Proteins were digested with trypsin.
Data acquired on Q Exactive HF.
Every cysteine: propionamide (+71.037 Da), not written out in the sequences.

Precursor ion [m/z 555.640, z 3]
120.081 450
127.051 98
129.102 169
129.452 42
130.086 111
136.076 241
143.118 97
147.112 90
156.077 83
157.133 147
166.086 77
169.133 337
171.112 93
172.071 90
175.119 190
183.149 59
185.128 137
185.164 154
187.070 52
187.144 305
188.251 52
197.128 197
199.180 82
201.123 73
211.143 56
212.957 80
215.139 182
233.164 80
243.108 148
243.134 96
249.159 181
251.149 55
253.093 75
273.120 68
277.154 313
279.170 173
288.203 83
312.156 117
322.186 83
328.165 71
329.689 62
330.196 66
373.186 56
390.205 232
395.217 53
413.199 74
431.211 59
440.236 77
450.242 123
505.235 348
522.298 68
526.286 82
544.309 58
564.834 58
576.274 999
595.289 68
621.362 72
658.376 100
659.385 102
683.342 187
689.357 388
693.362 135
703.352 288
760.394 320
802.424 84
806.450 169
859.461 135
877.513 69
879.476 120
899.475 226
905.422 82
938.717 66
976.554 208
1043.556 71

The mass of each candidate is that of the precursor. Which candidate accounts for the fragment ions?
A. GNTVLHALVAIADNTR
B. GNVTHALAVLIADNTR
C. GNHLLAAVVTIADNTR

Answer: A
The b and y ions that match come to 13 for A, 8 for B and 7 for C.

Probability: 0.99
Ion assignments: 576.274 -> y5, 689.357 -> y6, 505.235 -> y4, 760.394 -> y7, 390.205 -> y3, 976.554 -> b10, 175.119 -> y1, 806.450 -> b8, 693.362 -> b7, 859.461 -> y8, 172.071 -> b2, 322.186 -> int(LHA), 273.120 -> b3, 522.298 -> y10^2, 373.186 -> y3-17, 395.217 -> b8-17^2